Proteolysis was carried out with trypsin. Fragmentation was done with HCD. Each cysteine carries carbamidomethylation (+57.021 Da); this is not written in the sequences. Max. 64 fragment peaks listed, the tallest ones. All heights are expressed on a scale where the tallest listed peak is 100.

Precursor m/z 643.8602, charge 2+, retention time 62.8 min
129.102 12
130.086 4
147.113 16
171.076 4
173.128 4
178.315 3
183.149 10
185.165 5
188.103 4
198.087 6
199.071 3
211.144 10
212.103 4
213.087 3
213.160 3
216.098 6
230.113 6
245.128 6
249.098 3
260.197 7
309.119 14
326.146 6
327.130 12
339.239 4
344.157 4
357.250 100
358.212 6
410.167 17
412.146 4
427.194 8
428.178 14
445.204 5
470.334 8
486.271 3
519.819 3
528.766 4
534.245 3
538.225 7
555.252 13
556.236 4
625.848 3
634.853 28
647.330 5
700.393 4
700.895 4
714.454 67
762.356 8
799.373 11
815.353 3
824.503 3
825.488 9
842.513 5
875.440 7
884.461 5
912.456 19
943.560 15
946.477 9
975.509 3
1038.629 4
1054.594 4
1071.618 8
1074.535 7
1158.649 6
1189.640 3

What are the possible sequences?
QSQTQPFIPLK
Est. probability: 99%

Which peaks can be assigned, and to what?
ion	m/z
y1-18	129.102
y1-17	130.086
y1	147.113
internal IP-28	183.149
a2	188.103
b2-18	198.087
b2-17	199.071
internal IP	211.144
internal QT-18	212.103
b2	216.098
internal QT	230.113
internal PF	245.128
y2	260.197
b3-18	326.146
b3-17	327.130
y3-18	339.239
b3	344.157
y3	357.250
internal PFI	358.212
b4-18	427.194
b4-17	428.178
b4	445.204
y4	470.334
internal QPFI	486.271
b5-18	555.252
b5-17	556.236
parent-18^2	634.853
y6	714.454
b7-18	799.373
y7-17	825.488
y7	842.513
b8-18	912.456
y8	943.560
y9-17	1054.594
y9	1071.618
y10	1158.649

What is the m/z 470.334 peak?
Ion y4 is the peak at m/z 470.334: the last 4 residues (IPLK), charge 1+.